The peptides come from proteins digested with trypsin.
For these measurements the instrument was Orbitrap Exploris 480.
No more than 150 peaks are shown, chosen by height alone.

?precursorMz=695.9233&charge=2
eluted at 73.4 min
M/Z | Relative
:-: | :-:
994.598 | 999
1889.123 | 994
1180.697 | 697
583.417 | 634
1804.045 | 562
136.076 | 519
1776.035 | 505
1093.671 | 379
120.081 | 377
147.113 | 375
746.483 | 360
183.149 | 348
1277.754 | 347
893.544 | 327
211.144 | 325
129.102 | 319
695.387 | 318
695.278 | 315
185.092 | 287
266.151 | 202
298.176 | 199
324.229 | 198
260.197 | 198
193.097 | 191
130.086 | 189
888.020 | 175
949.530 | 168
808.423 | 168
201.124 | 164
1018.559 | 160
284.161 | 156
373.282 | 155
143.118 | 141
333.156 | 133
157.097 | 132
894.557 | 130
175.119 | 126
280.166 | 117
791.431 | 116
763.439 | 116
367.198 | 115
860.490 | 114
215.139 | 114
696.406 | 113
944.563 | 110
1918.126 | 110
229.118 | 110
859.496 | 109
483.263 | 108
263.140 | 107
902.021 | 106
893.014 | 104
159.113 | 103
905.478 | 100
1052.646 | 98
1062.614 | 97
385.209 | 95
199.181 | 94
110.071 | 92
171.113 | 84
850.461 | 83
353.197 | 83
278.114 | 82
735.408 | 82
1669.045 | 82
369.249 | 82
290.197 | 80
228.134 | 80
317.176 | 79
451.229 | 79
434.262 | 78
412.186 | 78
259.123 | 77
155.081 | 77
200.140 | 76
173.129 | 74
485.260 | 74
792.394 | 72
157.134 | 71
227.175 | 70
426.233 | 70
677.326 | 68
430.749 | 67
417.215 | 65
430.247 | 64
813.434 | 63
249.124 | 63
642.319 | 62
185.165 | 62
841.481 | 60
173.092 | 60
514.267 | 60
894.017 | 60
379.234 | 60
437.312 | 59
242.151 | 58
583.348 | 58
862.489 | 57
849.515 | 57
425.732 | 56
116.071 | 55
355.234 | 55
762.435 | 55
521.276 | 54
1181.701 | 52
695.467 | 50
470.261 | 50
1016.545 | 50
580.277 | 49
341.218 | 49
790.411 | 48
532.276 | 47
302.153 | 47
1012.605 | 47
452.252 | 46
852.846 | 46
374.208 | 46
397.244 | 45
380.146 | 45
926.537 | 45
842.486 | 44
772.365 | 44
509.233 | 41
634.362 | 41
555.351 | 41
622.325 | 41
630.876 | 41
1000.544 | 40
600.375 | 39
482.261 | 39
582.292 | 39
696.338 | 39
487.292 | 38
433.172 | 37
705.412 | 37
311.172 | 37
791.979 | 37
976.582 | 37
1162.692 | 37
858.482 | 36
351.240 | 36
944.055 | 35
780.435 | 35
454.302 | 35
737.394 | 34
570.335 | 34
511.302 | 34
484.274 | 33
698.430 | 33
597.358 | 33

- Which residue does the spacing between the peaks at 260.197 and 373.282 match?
  A difference of 113.085 is observed; it matches leucine or isoleucine (L/I), residue mass 113.084.

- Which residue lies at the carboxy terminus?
  Lysine, i.e. K.

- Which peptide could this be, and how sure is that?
  1) LPSVTFYPIILK, near certain, 99%

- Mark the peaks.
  {"120.081": "F immonium", "129.102": "y1-H2O", "130.086": "y1-NH3", "136.076": "Y immonium", "147.113": "y1", "157.097": "int. PS-CO", "173.129": "int. VT-CO", "183.149": "a2", "185.092": "int. PS", "199.181": "int. II-CO", "201.124": "int. VT", "211.144": "b2", "227.175": "int. II", "249.124": "int. TF", "260.197": "y2", "266.151": "int. PSV-H2O", "280.166": "b3-H2O", "284.161": "int. PSV", "298.176": "b3", "324.229": "int. PII", "369.249": "a4", "373.282": "y3", "374.208": "int. YPI", "379.234": "b4-H2O", "385.209": "int. PSVT", "397.244": "b4", "412.186": "int. TFY", "437.312": "int. PIIL", "487.292": "int. YPII", "521.276": "int. FYPI", "532.276": "int. PSVTF", "583.417": "y5", "746.483": "y6", "790.411": "b7-H2O", "808.423": "b7", "893.544": "y7", "905.478": "b8", "976.582": "y8-H2O", "994.598": "y8", "1000.544": "b9-H2O", "1018.559": "b9", "1093.671": "y9", "1162.692": "y10-H2O", "1180.697": "y10", "1181.701": "y10+i", "1277.754": "y11"}

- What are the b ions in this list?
  b2, b3, b4, b7, b8 and b9.

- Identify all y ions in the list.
  y1, y2, y3, y5, y6, y7, y8, y9, y10 and y11.